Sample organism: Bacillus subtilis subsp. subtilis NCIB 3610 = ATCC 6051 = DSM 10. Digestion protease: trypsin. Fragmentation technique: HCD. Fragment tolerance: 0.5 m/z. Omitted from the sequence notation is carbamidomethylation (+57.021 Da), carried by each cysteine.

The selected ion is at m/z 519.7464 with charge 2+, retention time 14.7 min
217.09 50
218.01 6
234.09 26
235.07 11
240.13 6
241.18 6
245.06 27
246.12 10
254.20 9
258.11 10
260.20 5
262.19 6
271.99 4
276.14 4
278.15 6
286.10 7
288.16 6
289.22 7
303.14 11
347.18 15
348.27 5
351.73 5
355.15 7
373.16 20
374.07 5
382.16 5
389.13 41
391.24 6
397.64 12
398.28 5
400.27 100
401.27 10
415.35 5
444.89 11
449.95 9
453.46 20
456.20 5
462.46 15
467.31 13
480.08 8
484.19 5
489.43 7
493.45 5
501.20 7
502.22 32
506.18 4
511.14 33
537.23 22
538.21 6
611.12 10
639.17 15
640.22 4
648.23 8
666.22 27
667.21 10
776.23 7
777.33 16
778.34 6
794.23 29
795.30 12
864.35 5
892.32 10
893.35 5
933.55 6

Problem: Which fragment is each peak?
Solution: 246.12 y2 | 303.14 y3 | 400.27 y4 | 537.23 y5 | 666.22 y6 | 794.23 y7 | 462.46 y8^2+ | 245.06 b2 | 373.16 b3 | 502.22 b4 | 639.17 b5 | 892.32 b8 | 286.10 y3-17 | 382.16 y4-18 | 777.33 y7-17 | 355.15 b3-18 | 484.19 b4-18 | 776.23 b7-17 | 217.09 a2 | 864.35 a8 | 397.64 y7^2+ or b7^2+ | 511.14 precursor-18^2+ | 374.07 b3 13C | 401.27 y4 13C | 538.21 y5 13C | 640.22 b5 13C | 667.21 y6 13C | 778.34 y7-17 13C | 795.30 y7 13C | 893.35 b8 13C

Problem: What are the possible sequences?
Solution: {"DEQEHPGVK": "secure"}

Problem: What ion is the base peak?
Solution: The peak at m/z 400.27 is assigned to y4, which represents the last 4 residues (PGVK), charge 1+.

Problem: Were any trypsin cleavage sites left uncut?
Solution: It has none.

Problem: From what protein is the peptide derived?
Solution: Sulfate adenylyltransferase (sat, O34764), residues 127 to 135.